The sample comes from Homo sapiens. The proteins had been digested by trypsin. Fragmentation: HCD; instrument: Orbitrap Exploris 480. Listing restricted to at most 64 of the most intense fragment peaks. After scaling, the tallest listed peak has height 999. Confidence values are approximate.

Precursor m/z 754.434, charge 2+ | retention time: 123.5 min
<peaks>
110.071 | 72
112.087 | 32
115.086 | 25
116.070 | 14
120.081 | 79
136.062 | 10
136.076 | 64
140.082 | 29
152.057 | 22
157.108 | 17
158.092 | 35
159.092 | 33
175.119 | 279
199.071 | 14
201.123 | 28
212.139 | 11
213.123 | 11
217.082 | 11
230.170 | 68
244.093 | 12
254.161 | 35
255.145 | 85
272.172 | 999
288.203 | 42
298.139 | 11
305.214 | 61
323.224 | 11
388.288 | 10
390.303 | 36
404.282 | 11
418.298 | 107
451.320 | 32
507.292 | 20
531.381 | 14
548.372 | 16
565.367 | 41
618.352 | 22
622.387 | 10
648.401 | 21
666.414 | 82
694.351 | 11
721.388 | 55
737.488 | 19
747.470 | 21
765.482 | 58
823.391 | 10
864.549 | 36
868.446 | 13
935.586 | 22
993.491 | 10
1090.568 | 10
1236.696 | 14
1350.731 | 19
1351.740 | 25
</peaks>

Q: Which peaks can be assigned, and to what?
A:
imm(R-NH3)	112.087
imm(F)	120.081
y1-H2O	157.108
y1-NH3	158.092
imm(W)	159.092
y1	175.119
internal TV	201.123
y2-H2O	254.161
y2-NH3	255.145
y2	272.172
cleaved tag	305.214
a1	390.303
b1	418.298
b2	565.367
b3-H2O	648.401
b3	666.414
a4	737.488
b4-H2O	747.470
b4	765.482
b5	864.549
b6	935.586
y9	1090.568
b8	1236.696

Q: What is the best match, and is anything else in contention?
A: [TMTpro]-LFTVVAWDPR [99%]

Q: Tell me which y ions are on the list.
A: y1, y2 and y9.

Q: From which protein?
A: Serine hydrolase BPHL (BPHL, Q86WA6), residues 88 to 97.

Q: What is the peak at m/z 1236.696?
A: Assignment for m/z 1236.696: b8, i.e. the first 8 residues (LFTVVAWD), charge 1+.

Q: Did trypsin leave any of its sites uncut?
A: Missed sites: 0.